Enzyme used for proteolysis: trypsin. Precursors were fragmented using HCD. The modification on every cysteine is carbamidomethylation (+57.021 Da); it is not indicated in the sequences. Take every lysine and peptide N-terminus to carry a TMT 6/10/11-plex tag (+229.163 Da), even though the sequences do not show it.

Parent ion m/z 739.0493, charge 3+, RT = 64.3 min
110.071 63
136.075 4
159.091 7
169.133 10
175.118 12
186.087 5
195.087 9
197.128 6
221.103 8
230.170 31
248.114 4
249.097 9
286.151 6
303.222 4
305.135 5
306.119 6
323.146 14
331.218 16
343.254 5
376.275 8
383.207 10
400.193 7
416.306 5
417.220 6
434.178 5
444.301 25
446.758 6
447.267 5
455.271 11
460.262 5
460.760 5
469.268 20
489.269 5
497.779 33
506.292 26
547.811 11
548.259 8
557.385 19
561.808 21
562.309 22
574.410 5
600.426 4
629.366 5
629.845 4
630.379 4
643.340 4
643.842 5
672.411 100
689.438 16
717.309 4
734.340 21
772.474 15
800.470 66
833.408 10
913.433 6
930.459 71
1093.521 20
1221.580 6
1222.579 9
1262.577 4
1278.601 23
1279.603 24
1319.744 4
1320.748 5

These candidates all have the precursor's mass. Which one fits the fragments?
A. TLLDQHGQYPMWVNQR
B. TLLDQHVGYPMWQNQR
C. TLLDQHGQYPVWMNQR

C

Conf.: 0.99
Interpreted peaks: 175.118 -> y1, 417.220 -> y3, 548.259 -> y4, 734.340 -> y5, 833.408 -> y6, 930.459 -> y7, 1093.521 -> y8, 1221.580 -> y9, 1278.601 -> y10, 331.218 -> b1, 444.301 -> b2, 557.385 -> b3, 672.411 -> b4, 800.470 -> b5, 469.268 -> b6++, 497.779 -> b7++, 561.808 -> b8++, 643.340 -> b9++, 286.151 -> y2-NH3, 400.193 -> y3-NH3, 717.309 -> y5-NH3, 913.433 -> y7-NH3, 460.262 -> b6-H2O++, 460.760 -> b6-NH3++, 489.269 -> b7-NH3++, 303.222 -> a1, 416.306 -> a2, 772.474 -> a5, 169.133 -> internal-PV-CO, 186.087 -> internal-GQ, 195.087 -> internal-HG, 197.128 -> internal-PV, 323.146 -> internal-QHG, 383.207 -> internal-PVW, 110.071 -> imm(H), 136.075 -> imm(Y), 159.091 -> imm(W), 230.170 -> tag ion, 562.309 -> b8++ iso1, 643.842 -> b9++ iso1, 1222.579 -> y9 iso1, 1279.603 -> y10 iso1